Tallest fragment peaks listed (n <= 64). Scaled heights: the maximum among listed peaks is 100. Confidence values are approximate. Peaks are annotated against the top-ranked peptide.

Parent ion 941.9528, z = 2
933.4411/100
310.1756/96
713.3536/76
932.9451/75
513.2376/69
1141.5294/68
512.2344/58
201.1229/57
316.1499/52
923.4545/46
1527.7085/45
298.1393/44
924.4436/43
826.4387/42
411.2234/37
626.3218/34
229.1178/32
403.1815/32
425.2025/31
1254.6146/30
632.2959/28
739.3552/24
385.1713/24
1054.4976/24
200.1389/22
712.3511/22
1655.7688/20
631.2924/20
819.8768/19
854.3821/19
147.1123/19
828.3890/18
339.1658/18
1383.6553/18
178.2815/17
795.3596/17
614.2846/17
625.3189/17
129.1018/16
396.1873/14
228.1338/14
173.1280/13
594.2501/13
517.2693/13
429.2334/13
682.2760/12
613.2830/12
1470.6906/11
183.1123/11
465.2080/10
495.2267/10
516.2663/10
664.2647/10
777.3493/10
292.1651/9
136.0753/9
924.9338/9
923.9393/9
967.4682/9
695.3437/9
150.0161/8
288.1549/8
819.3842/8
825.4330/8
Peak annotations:
* 147.1123 = y1 +K
* 739.3552 = y5
* 854.3821 = y6 +D
* 967.4682 = y7 +I
* 1054.4976 = y8 +S
* 1141.5294 = y9 +S
* 1254.6146 = y10 +I
* 1383.6553 = y11 +E
* 1470.6906 = y12 +S
* 1527.7085 = y13 +G
* 1655.7688 = y14 +Q
* 828.3890 = y14^2
* 228.1338 = b2 +QV
* 129.1018 = y1-H2O
* 819.3842 = y14-H2O^2
* 819.8768 = y14-NH3^2
* 339.1658 = b3-NH3
* 396.1873 = b4-NH3
* 200.1389 = a2
* 932.9451 = parent-H2O^2
* 933.4411 = parent-NH3^2
* 288.1549 = internal ISS
* 298.1393 = internal SID-H2O
* 316.1499 = internal SID
* 403.1815 = internal SSID
Leading candidate: QVQGSEISSIDEFC[Carbamidomethyl]RK 99%
Mods: carbamidomethylation on C14
Error: +1.0 ppm
Cleavages seen: 11 of 15
Protein: Vacuolar protein sorting-associated protein 28 homolog (VPS28, Q9UK41)
Residues: 83-98
Organism: Homo sapiens

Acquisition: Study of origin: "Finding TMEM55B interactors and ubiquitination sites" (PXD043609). Material from Homo sapiens was analysed. The sample: strain: U2OS; material: cells; genotype: overexpression of TMEM55B-GFP; extract: GFP immunoprecipitation, gel bands. Digestion of the proteins employed trypsin. The spectra come from Orbitrap Fusion Lumos, and fragmentation was by HCD.